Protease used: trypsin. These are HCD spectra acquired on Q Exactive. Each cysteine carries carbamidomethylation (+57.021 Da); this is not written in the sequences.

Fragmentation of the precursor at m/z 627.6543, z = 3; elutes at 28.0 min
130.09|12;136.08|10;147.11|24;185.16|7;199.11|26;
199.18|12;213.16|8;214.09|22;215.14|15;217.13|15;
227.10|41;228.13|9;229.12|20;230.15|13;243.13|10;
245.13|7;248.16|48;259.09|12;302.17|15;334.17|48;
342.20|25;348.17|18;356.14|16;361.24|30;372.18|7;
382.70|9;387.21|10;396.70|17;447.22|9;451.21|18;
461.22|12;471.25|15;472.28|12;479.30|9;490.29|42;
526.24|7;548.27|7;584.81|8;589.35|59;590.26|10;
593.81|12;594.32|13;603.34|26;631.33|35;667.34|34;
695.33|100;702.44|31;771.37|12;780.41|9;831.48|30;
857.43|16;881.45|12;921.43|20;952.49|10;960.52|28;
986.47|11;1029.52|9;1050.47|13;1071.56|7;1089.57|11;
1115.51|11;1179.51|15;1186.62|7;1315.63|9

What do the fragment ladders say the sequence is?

The precursor at m/z 627.6543, charge 3+, has a neutral mass of 1879.941 Da.

y series read C-terminus first; origin at water plus a proton (19.018):
y1 147.11: +128.09 = K
y2 248.16: +101.05 = T
y3 361.24: +113.08 = L/I
y4 490.29: +129.05 = E
y5 589.35: +99.06 = V
y6 702.44: +113.09 = L/I
y7 831.48: +129.04 = E
y8 960.52: +129.04 = E
y9 1089.57: +129.05 = E
y10 1186.62: +97.05 = P
What remains between the final y ion and the whole peptide (MH+)? 694.33 = a stretch of undetermined residues

The b series is read from the N-terminus and starts from a proton (1.007):
b? 451.21: +450.20 = a stretch of undetermined residues
b? 548.27: +97.06 = P
b? 695.33: +147.06 = F
b? 921.43: +226.10 = perhaps E + P (order unknown)
b? 1050.47: +129.04 = E
b? 1179.51: +129.04 = E

From these steps alone: {450.20}PFPEEELVELTK. L stands for leucine or isoleucine, which have the same mass.

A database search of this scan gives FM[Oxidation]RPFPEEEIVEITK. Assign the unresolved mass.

The gap of 450.20 is FM[Oxidation]R, calculated 450.205.
The peptide's calculated mass is 1879.939 Da.

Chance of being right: 99%
Peak identities: y1-NH3 (130.09), y1 (147.11), internal IV-CO (185.16), internal PE-CO (199.11), internal IV (213.16), internal IT (215.14), internal PF-CO (217.13), internal PE (227.10), internal VE (229.12), y2-H2O (230.15), internal EI (243.13), internal PF (245.13), y2 (248.16), internal EE (259.09), internal EIV (342.20), b5++ (348.17), internal PEE (356.14), y3 (361.24), internal EEI (372.18), b3-CH4SO (387.21), b6++ (396.70), b3 (451.21), b7++ (461.22), internal EEIV (471.25), y4-H2O (472.28), y4 (490.29), b4 (548.27), y10-H2O++ (584.81), y5 (589.35), b9++ (590.26), y10++ (593.81), y10++ isotope (594.32), b5-CH4SO (631.33), a5 (667.34), b5 (695.33), y6 (702.44), y7 (831.48), b7-CH4SO (857.43), b7 (921.43), y8 (960.52), b8-CH4SO (986.47), b8 (1050.47), y9-H2O (1071.56), y9 (1089.57), b9-CH4SO (1115.51), b9 (1179.51), y10 (1186.62)